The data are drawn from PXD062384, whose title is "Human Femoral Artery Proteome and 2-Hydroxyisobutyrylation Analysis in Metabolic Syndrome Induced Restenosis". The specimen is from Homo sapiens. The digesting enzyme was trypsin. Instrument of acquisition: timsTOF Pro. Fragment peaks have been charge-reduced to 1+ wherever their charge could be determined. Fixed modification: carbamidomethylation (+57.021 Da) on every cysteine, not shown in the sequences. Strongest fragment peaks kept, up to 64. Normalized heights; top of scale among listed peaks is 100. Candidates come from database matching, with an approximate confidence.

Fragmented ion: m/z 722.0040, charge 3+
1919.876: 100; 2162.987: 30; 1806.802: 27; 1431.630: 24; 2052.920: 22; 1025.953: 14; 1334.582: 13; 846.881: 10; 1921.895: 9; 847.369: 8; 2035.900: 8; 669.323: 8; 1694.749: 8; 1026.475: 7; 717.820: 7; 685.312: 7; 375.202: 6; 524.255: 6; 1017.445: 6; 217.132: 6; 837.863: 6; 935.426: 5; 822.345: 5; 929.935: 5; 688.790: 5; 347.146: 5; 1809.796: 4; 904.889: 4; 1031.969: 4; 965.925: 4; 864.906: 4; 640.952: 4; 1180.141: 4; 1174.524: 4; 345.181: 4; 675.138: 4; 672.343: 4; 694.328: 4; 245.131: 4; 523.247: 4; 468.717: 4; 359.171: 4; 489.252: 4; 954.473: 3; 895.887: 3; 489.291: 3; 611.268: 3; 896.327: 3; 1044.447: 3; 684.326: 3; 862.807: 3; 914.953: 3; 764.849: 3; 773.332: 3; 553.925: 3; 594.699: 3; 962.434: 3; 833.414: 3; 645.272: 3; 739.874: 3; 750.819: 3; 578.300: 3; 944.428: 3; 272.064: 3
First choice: IMINFNPHFDLEDRDCK
Conf.: very high, 99%
Modified residues: only the fixed ones
Molecular formula: C94H142N26O29S2
Mass error: +1.1 ppm
Bonds covered: 9 of 16
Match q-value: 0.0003
Organism: Homo sapiens
Precursor neutral mass: 2162.990 Da
Order not fixed by the main ion series: H8-D10, E12-K17
Fragment matches:
y6: 822.35
y7: 935.43
y10: 1334.58
y11: 1431.63
y12^2: 773.33
y13^2: 846.88
y14: 1806.80
y15: 1919.88
y16^2: 1025.95
b2: 245.13
y13-H2O^2: 837.86
y16-NH3^2: 1017.45
int(FNP): 359.17
int(INF): 375.20